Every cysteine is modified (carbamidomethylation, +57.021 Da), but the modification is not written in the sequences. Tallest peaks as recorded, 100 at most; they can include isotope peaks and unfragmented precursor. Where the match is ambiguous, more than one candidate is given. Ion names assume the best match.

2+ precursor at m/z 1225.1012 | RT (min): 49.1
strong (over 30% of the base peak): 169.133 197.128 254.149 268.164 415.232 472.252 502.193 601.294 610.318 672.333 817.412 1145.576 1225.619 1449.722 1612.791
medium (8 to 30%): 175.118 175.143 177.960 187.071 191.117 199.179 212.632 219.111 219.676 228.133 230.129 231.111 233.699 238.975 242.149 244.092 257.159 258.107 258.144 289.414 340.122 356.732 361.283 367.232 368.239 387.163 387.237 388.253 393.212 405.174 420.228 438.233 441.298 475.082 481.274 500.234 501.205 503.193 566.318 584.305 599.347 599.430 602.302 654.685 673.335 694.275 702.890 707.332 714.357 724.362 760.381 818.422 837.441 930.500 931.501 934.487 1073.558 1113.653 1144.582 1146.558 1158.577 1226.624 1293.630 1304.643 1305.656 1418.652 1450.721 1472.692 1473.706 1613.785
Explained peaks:
a2 169.133
b2 197.128
y2-H2O 257.159
int GEA 258.107
y2-NH3 258.144
b3 268.164
a4 387.237
y3 388.253
int AFGE 405.174
b4 415.232
b5 472.252
y5-CH4SO 599.347
b6 601.294
b6 13C 602.302
b7 672.333
b7 13C 673.335
b12 1304.643
b12 13C 1305.656
y12-CH4SO 1472.692
y12-CH4SO 13C 1473.706
Assignment: [Delta:H(2)C(2)]-AVAFGEALKDEFFTYAM[Oxidation]QLQK
P(correct): 0.40
Neutral mass: 2448.188 Da

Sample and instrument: The sample under study is from Flavobacterium johnsoniae UW101. Proteins were subjected to digestion with trypsin. Measured on Orbitrap Fusion Lumos.